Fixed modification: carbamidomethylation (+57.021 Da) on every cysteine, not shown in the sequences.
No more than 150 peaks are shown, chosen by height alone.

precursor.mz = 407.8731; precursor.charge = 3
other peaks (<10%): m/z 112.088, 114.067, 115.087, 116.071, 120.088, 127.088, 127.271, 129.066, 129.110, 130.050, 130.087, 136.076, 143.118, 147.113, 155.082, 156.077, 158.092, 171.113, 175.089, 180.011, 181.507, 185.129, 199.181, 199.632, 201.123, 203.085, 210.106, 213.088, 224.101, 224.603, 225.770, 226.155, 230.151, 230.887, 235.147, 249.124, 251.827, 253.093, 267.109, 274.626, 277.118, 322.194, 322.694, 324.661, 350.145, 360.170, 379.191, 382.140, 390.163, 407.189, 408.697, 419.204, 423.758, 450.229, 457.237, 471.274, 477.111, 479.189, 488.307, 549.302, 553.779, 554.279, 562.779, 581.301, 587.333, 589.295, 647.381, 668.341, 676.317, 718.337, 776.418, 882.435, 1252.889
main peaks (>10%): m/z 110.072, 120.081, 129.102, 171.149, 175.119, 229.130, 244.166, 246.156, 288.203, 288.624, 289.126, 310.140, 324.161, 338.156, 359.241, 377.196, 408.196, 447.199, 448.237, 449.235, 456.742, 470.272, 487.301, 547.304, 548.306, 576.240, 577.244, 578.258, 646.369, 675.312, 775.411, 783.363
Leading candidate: PPDHEVVAMAR, near certain
PTMs: none
Mass error: +0.2 ppm
Bonds covered: 9 of 10
Observed mass: 1220.597 Da
Residues whose order the peaks leave open: P2-D3
Peak annotations: 110.07: imm H, 112.09: imm R-NH3, 143.12: int(VA-CO), 158.09: y1-NH3, 171.11: int(VA), 175.09: int(AM-CO), 175.12: y1, 203.09: int(AM), 213.09: int(PD), 224.10: b4 2+, 229.13: y2-NH3, 246.16: y2, 253.09: int(DH), 267.11: int(HE), 288.62: b5 2+, 289.13: b5 2+ iso1, 310.14: b3, 338.16: b6 2+, 350.15: int(PDH), 360.17: y3-NH3, 377.20: y3, 419.20: a4, 447.20: b4, 448.24: y4, 456.74: y8 2+, 479.19: int(PDHE), 547.30: y5, 548.31: y5 iso1, 553.78: y10-H2O 2+, 554.28: y10-H2O 2+ iso1, 562.78: y10 2+, 576.24: b5, 577.24: b5 iso1, 578.26: int(PDHEV), 646.37: y6, 675.31: b6, 676.32: b6 iso1, 775.41: y7, 776.42: y7 iso1

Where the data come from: Sample source (organism): Homo sapiens. MS2 fragmentation method: HCD.